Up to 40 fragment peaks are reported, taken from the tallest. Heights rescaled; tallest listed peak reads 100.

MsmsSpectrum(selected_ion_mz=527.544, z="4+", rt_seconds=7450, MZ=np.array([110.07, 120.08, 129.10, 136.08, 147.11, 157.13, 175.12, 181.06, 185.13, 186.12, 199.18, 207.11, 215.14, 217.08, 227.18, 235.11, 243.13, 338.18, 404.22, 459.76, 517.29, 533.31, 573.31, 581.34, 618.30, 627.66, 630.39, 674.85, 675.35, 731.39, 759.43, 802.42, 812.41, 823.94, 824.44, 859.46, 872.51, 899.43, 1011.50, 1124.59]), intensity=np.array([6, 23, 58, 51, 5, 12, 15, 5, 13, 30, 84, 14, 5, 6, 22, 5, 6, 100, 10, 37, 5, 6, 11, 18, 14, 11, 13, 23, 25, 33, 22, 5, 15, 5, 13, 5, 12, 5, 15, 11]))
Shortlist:
* LIYAGKILSDDVPIRDYR	very high
Mods: none
Elemental formula: C96H155N25O28
Bond coverage: 9 of 17
Protein: UV excision repair protein RAD23 homolog A (RAD23A, P54725)
Organism: Homo sapiens
Measured neutral mass: 2106.147 Da
Order taken from the database: G5-K6, S9-D11, V12-D16
Fragment ions: 136.08 -> imm. Y, 175.12 -> y1, 186.12 -> int. GK, 199.18 -> a2, 207.11 -> int. YA-28, 227.18 -> b2, 235.11 -> int. YA, 338.18 -> y2, 459.76 -> y7^2, 573.31 -> y15^3, 618.30 -> y10^2, 627.66 -> y16^3, 674.85 -> y11^2, 675.35 -> y11^2 13C, 731.39 -> y12^2, 802.42 -> y6-17, 823.94 -> y14^2, 859.46 -> y15^2

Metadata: Biological source: Homo sapiens. The sample was digested using trypsin. Fragmentation technique: HCD.